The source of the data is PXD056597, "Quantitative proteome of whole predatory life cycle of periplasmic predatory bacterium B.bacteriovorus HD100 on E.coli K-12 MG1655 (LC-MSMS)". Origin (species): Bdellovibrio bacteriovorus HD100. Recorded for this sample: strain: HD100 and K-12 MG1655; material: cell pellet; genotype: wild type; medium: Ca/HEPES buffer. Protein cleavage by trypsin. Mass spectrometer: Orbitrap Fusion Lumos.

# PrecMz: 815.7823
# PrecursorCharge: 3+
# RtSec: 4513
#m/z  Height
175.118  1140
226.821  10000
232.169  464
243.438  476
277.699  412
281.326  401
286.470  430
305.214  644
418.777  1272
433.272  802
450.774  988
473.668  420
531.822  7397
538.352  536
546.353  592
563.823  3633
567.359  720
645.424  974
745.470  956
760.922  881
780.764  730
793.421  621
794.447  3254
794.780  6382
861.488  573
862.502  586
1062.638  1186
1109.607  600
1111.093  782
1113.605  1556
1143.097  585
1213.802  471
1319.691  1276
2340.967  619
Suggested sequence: [+304.2071]-QLVTDTLEDPEIRPM[+15.9949]VLR
P(correct): 90%
Modifications: a TMTpro tag on the N-terminus and oxidation on M15
Molecular formula: C100[13C]7H182N26[15N]2O34S
Precursor mass error: -0.8 ppm
Matched intensity: 60%
Protein match: HD-hydrolase domain containing protein (Bd3117, Q6MIN6)
Taxon: Bdellovibrio bacteriovorus
Observed mass: 2444.325 Da
Ion assignments:
| m/z | ion |
|---|---|
| 531.822 | y9-CH4SO(2+) |
| 794.780 | parent-CH4SO(3+)+i |
| 563.823 | y9(2+) |
| 794.447 | parent-CH4SO(3+) |
| 1319.691 | b9 |
| 418.777 | y7-CH4SO(2+) |
| 1062.638 | y9-CH4SO |
| 175.118 | y1 |
| 450.774 | y7(2+) |
| 645.424 | b3 |
| 433.272 | b1 |
| 567.359 | y5-CH4SO |
| 305.214 | intact tag |
| 1109.607 | y9-NH3 |
| 546.353 | b2 |
| 861.488 | b5 |